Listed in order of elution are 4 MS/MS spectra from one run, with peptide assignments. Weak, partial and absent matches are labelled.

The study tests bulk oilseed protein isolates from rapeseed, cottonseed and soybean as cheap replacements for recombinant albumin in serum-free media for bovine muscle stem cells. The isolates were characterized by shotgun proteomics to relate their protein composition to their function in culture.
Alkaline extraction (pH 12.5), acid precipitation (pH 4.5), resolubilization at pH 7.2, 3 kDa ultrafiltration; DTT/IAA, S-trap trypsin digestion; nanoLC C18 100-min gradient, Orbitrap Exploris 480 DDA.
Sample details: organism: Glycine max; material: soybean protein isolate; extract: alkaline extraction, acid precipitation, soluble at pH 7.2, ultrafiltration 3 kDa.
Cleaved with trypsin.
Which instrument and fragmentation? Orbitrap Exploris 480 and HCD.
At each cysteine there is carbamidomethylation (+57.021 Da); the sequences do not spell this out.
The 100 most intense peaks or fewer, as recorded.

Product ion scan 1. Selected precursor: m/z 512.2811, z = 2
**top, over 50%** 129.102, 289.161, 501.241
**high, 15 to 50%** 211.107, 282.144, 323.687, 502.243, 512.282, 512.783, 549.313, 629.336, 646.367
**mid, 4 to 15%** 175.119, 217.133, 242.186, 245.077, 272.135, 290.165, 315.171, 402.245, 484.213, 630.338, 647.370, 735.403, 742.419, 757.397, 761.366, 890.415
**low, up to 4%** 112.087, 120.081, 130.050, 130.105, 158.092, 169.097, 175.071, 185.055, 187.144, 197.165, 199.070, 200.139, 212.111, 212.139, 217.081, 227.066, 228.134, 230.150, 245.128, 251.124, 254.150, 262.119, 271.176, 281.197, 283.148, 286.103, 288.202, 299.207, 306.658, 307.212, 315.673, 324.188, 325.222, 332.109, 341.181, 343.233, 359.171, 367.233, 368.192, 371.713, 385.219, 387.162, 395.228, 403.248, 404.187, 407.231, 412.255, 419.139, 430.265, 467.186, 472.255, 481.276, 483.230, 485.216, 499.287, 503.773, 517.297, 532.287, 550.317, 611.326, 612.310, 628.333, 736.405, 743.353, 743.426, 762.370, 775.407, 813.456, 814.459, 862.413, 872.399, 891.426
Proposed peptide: LN[Ammonia-loss]ALKPDNR (prob. 75%)
Fragment annotation:
| m/z | ion |
|---|---|
| 501.24 | y4 |
| 289.16 | y2 |
| 629.34 | y5 |
| 512.28 | precursor^2 |
| 282.14 | b3 |
| 211.11 | b2 |
| 502.24 | y4 iso1 |
| 512.78 | precursor^2 iso1 |
| 742.42 | y6 |
| 175.12 | y1 |
| 242.19 | LK internal |
| 315.17 | y5^2 |
| 630.34 | y5 iso1 |
| 735.40 | b7 |
| 484.21 | y4-NH3 |
| 272.14 | y2-NH3 |
| 290.17 | y2 iso1 |
| 395.23 | b4 |
| 743.43 | y6 iso1 |
| 813.46 | y7 |
| 404.19 | y3 |
| 612.31 | y5-NH3 |
| 254.15 | a3 |
| 283.15 | b3 iso1 |
| 306.66 | y5-NH3^2 |
| 367.23 | a4 |
| 371.71 | y6^2 |
| 736.41 | b7 iso1 |
| 341.18 | KPD internal |
| 158.09 | y1-NH3 |
| 251.12 | y4^2 |
| 407.23 | y7^2 |
| 387.16 | y3-NH3 |
| 315.67 | y5^2 iso1 |
| 112.09 | imm(R-NH3) |
| 483.23 | y4-H2O |
| 814.46 | y7 iso1 |
| 611.33 | y5-H2O |
| 212.11 | b2 iso1 |
| 503.77 | precursor-NH3^2 |
| 485.22 | y4-NH3 iso1 |

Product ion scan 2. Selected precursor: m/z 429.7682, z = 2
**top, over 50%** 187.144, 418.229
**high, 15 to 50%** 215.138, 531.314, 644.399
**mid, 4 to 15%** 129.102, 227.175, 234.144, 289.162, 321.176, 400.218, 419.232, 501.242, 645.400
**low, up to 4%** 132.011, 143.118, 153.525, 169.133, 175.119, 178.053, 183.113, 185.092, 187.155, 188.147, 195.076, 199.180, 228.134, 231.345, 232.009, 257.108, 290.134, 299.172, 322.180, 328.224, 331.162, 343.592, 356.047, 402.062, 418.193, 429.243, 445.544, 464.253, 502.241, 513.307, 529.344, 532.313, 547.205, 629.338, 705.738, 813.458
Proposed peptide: TLLLPSSK (prob. 99%)
Fragment annotation:
| m/z | ion |
|---|---|
| 187.14 | a2 |
| 418.23 | y4 |
| 215.14 | b2 |
| 644.40 | y6 |
| 531.31 | y5 |
| 234.14 | y2 |
| 129.10 | y1-H2O |
| 419.23 | y4 iso1 |
| 321.18 | y3 |
| 400.22 | y4-H2O |
| 645.40 | y6 iso1 |
| 227.18 | LL internal |
| 188.15 | a2 iso1 |
| 328.22 | b3 |
| 199.18 | LL-CO internal |
| 532.31 | y5 iso1 |
| 513.31 | y5-H2O |
| 185.09 | PS internal |
| 322.18 | y3 iso1 |

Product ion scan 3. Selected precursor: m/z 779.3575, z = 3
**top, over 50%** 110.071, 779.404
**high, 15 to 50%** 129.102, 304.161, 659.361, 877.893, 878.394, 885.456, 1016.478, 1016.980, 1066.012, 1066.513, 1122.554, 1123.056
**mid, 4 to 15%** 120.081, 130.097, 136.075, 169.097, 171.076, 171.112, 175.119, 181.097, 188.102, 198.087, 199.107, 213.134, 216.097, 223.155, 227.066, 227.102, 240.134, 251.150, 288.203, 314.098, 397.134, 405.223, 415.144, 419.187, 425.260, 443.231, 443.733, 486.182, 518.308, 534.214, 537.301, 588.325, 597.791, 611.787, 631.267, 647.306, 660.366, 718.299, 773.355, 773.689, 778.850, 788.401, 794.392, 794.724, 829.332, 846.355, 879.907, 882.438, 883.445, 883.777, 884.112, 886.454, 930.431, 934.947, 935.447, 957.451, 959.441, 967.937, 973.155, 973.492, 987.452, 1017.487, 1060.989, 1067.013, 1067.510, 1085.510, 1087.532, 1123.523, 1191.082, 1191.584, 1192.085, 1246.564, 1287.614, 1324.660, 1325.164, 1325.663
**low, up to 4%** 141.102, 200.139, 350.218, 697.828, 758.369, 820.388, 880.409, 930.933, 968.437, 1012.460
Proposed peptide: QSFNTNEDIAEKLQSPDDER (prob. 99%)
Fragment annotation:
| m/z | ion |
|---|---|
| 304.16 | y2 |
| 120.08 | imm(F) |
| 415.14 | SPDD internal |
| 175.12 | y1 |
| 959.44 | y8 |
| 631.27 | y5 |
| 718.30 | y6 |
| 846.36 | y7 |
| 773.36 | precursor-H2O^3 |
| 419.19 | y3 |
| 216.10 | b2 |
| 879.91 | y15^2 |
| 773.69 | precursor-H2O^3 iso1 |
| 1287.61 | y11 |
| 1087.53 | y9 |
| 930.43 | y16^2 |
| 1060.99 | y18^2 |
| 188.10 | a2 |
| 987.45 | y17^2 |
| 829.33 | y7-NH3 |
| 198.09 | b2-H2O |
| 534.21 | y4 |
| 930.93 | y16^2 iso1 |
| 880.41 | y15^2 iso1 |
| 758.37 | y13^2 |

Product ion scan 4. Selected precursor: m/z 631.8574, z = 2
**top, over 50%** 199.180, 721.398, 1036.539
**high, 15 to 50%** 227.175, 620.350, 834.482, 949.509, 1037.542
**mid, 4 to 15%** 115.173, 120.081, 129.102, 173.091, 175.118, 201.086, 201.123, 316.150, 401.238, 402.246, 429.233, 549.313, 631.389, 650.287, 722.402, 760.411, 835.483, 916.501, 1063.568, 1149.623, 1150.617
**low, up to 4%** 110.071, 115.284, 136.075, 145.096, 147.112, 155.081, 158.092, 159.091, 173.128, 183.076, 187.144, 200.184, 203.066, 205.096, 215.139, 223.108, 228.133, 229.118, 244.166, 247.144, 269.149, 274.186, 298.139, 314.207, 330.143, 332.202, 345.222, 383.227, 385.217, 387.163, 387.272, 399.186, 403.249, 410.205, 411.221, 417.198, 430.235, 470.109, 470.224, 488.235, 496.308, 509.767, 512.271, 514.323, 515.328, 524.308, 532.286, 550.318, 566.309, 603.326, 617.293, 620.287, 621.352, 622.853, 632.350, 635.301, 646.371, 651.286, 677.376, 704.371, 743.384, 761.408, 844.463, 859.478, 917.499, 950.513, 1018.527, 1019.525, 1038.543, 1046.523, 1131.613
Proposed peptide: ILSDITAFGGIR (prob. 99%)
Fragment annotation:
| m/z | ion |
|---|---|
| 1036.54 | y10 |
| 199.18 | a2 |
| 721.40 | y7 |
| 1037.54 | y10 iso1 |
| 227.18 | b2 |
| 834.48 | y8 |
| 949.51 | y9 |
| 620.35 | y6 |
| 1149.62 | y11 |
| 120.08 | imm(F) |
| 549.31 | y5 |
| 316.15 | LSD internal |
| 429.23 | b4 |
| 722.40 | y7 iso1 |
| 175.12 | y1 |
| 402.25 | y4 |
| 201.12 | LS internal |
| 835.48 | y8 iso1 |
| 173.09 | TA internal |
| 1150.62 | y11 iso1 |
| 401.24 | a4 |
| 411.22 | b4-H2O |
| 1018.53 | y10-H2O |
| 298.14 | LSD-H2O internal |
| 314.21 | b3 |
| 950.51 | y9 iso1 |
| 215.14 | IT internal |
| 1019.53 | y10-H2O iso1 |
| 621.35 | y6 iso1 |
| 200.18 | a2 iso1 |
| 1131.61 | y11-H2O |
| 532.29 | y5-NH3 |
| 385.22 | y4-NH3 |
| 1038.54 | y10 iso2 |
| 203.07 | SD internal |
| 173.13 | LS-CO internal |
| 345.22 | y3 |
| 417.20 | SDIT internal |
| 155.08 | TA-H2O internal |
| 158.09 | y1-NH3 |
| 229.12 | DI internal |
| 524.31 | b5-H2O |
| 550.32 | y5 iso1 |
| 704.37 | y7-NH3 |
| 509.77 | y10-H2O^2 |
| 187.14 | IT-CO internal |
| 403.25 | y4 iso1 |
| 205.10 | FG internal |
| 430.24 | b4 iso1 |
| 145.10 | TA-CO internal |
| 566.31 | y11-H2O^2 |
| 622.85 | precursor-H2O^2 |
| 228.13 | GGI internal |
| 603.33 | y6-NH3 |